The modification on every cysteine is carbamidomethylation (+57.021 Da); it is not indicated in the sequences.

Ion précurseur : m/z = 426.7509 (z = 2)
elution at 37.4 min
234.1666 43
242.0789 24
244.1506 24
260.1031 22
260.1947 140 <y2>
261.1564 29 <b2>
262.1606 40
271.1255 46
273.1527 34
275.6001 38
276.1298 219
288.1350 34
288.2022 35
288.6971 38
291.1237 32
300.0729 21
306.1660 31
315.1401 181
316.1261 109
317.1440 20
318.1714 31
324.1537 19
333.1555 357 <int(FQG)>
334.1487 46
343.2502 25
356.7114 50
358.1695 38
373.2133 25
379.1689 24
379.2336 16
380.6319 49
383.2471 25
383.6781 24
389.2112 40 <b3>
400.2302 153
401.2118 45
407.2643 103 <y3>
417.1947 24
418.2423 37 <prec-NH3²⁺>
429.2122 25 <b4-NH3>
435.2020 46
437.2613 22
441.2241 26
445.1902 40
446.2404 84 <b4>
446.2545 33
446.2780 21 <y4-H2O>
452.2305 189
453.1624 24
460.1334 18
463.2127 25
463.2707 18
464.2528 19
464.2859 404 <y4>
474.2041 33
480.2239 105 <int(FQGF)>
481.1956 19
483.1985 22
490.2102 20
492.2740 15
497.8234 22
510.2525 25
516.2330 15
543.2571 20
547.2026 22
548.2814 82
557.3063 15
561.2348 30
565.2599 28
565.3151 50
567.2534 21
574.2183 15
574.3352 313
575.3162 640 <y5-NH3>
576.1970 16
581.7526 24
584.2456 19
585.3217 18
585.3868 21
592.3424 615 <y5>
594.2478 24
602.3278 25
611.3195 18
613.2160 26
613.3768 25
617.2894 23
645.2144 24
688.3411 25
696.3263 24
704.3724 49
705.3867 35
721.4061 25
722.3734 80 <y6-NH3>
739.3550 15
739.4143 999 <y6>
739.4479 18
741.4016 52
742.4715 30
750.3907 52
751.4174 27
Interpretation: LFQGFLK
Est. probability: 99%
Modified residues: none; Error: -3.8 ppm; Source protein: DUF983 domain-containing protein (CCNA_03214, A0A0H3CCP1); Residues: 29-35; Order not shown by the fragments: L6-K7

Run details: In terms of species, the sample is from Caulobacter vibrioides NA1000. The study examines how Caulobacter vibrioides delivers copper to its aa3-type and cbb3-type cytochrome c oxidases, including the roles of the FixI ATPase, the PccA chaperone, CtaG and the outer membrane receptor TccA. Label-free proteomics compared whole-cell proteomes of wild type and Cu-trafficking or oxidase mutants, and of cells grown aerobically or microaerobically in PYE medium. Enzyme: trypsin. Acquisition was done on timsTOF Pro.